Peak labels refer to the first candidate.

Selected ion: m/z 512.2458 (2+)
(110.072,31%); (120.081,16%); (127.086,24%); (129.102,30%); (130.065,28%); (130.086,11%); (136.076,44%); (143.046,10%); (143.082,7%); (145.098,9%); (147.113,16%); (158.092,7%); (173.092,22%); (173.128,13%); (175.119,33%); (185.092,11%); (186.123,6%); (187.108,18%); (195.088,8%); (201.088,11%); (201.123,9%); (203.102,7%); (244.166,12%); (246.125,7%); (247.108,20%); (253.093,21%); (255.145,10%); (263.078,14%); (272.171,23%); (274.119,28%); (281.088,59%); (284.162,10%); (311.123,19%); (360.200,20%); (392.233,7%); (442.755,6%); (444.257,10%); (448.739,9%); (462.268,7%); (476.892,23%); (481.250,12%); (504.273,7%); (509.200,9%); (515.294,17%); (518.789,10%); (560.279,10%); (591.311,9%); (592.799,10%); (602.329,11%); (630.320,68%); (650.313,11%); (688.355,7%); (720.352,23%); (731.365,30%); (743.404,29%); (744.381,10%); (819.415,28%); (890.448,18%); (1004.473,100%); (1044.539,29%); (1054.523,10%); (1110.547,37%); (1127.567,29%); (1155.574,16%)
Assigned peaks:
| m/z | ion |
|---|---|
| 175.119 | y1 |
| 272.171 | y2 |
| 444.257 | y4 |
| 515.294 | y5 |
| 630.320 | y6 |
| 743.404 | y7 |
| 281.088 | b2 |
| 509.200 | b4 |
| 158.092 | y1-NH3 |
| 255.145 | y2-NH3 |
| 263.078 | b2-H2O |
| 253.093 | a2 |
| 110.072 | imm H |
Interpretation: [Formyl]-DHLDATAPR - very likely, 85%; other - long shot, 15%
Monoisotopic mass: 1022.4781 Da
Matched intensity: 27%
Bonds covered: 6 of 8
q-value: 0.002
Neutral mass: 1022.477 Da
Order not fixed by the main ion series: D1-H2, T6-A7

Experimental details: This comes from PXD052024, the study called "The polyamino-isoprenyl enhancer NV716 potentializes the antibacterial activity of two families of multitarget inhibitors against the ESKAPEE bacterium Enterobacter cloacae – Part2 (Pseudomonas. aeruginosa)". Taxonomy: Pseudomonas aeruginosa BWHPSA046. The digest was prepared with trypsin. Spectrometer: Q Exactive Plus. Where isotope peaks gave a fragment's charge, it was converted to its singly charged m/z.